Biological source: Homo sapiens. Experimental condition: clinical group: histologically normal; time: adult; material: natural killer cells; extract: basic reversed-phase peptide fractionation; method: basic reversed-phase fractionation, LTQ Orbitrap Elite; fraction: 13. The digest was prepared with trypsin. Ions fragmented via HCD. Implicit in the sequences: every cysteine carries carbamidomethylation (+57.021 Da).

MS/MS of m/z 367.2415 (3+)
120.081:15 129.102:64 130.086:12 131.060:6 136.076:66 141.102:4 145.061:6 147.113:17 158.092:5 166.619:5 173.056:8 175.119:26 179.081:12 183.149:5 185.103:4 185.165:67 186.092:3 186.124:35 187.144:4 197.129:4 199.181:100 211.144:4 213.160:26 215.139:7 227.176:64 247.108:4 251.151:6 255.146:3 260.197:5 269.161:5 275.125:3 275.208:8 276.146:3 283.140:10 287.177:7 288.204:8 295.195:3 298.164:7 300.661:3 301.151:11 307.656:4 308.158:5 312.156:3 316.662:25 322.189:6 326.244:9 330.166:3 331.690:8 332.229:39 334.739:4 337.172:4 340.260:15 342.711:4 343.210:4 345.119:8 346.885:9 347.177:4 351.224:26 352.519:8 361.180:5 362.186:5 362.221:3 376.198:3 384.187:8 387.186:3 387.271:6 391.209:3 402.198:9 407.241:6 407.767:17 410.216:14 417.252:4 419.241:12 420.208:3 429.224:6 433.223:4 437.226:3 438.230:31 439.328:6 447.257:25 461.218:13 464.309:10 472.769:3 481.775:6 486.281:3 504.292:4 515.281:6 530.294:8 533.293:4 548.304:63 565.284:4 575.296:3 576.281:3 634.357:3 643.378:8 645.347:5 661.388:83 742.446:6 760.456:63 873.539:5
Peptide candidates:
  ILIVITDGKK	near certain, 99%
Modified residues: none
Molecular formula: C51H94N12O14
Matched intensity: 60%
Cleavages seen: 8 of 9
Precursor neutral mass: 1098.703 Da
Assignments:
129.102  y1-H2O
130.086  y1-NH3
145.061  int(DG-CO)
147.113  y1
166.619  y3++
173.056  int(DG)
185.165  int(IV-CO)
186.124  int(GK)
187.144  int(IT-CO)
197.129  int(IT-H2O)
199.181  a2
213.160  int(IV)
215.139  int(IT)
227.176  b2
275.208  y2
301.151  int(DGK)
312.156  int(ITD-H2O)
322.189  y6-H2O++
326.244  int(LIV)
330.166  int(ITD)
332.229  y3
340.260  b3
387.186  int(ITDG)
402.198  int(TDGK)
439.328  b4
447.257  y4
530.294  y5-H2O
548.304  y5
643.378  y6-H2O
661.388  y6
742.446  y7-H2O
760.456  y7
873.539  y8